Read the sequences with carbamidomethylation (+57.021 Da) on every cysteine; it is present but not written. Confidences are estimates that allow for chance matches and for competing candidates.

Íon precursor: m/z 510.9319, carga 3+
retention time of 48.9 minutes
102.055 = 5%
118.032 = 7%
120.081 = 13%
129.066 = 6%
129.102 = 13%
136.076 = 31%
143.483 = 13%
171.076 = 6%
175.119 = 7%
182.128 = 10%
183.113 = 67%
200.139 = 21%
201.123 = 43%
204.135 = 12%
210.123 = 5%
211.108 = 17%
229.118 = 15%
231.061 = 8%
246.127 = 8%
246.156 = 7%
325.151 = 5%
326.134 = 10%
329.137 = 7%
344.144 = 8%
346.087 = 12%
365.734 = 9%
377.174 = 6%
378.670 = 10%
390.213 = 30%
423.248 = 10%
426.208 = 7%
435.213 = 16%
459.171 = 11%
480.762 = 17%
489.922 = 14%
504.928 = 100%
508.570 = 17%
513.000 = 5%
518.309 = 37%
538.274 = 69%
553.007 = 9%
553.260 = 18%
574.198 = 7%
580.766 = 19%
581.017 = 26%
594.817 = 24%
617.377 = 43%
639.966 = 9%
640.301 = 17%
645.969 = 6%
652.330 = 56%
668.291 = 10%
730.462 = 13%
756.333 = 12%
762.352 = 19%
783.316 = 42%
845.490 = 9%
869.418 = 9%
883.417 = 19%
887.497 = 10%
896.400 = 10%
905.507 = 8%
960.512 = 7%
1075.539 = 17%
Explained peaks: no ion series assigned
Potential peptides: unidentified
Measured neutral mass: 1529.774 Da

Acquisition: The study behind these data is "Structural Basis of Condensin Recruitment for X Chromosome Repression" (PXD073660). Species sampled: Caenorhabditis elegans. The sample: treatment: BS3 cross-linking; dose: 0.5 mM BS3; extract: in-gel trypsin digest of cross-linked bands. Cleavage enzyme: trypsin. Which instrument? Orbitrap Ascend.